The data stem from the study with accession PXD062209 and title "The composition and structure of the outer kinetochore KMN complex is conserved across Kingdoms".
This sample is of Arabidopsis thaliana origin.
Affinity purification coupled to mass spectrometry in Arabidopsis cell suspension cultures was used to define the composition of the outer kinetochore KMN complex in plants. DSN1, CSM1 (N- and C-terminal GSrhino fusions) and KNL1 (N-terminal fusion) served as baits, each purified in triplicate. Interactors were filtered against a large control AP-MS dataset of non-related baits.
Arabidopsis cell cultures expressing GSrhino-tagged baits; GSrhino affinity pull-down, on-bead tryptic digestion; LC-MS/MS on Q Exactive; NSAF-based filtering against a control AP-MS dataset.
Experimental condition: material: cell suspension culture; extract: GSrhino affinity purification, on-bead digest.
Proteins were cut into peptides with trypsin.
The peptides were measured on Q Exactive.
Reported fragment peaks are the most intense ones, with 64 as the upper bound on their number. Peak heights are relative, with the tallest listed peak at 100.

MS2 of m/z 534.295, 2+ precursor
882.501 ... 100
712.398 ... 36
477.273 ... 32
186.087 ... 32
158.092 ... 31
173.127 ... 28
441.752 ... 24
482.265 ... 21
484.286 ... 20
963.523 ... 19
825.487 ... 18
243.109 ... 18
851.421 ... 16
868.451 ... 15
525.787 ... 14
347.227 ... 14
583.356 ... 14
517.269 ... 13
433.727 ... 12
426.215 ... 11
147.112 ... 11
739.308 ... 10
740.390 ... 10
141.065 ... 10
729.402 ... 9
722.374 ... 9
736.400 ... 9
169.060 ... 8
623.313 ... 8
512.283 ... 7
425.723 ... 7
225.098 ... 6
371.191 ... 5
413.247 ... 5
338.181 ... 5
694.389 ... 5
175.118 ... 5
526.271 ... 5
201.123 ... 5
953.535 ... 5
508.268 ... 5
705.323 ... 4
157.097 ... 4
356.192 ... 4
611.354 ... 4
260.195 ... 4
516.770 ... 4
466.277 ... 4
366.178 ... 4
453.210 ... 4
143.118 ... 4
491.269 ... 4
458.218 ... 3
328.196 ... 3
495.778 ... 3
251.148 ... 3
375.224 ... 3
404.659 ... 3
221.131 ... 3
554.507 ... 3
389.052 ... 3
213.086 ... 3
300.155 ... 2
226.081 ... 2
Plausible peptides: {"NAGLEVHSLK": 0.99}
PTMs: none; Molecular formula: C46H78N14O15; Monoisotopic mass: 1066.5771 Da; Matched intensity: 60%; Bonds covered: 9 of 9; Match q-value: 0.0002; Protein match: Putative ribosomal large subunit pseudouridine synthase SVR1, chloroplastic (SVR1, Q8L960); Neutral mass: 1066.575 Da; Residues the ladder does not order: none
Ion assignments: y1 (147.112), a2 (158.092), b2-NH3 (169.060), b2 (186.087), b3-H2O (225.098), b3-NH3 (226.081), b3 (243.109), y2 (260.195), internal GLE (300.155), a4 (328.196), b4-H2O (338.181), y3 (347.227), b4 (356.192), internal EVH (366.178), internal AGLE (371.191), y7^2 (413.247), y8^2 (441.752), internal EVHS (453.210), y4-H2O (466.277), y9^2 (477.273), y4 (484.286), precursor-NH3^2 (525.787), y5 (583.356), y6-H2O (694.389), y6 (712.398), y7 (825.487), y8 (882.501), y9 (953.535)
Probably co-isolated: SLQEVHLDK, charge 2, m/z 534.79; its peaks: b2 (201.123), y3 (375.224), y4 (512.283), y6 (740.390), y7 (868.451)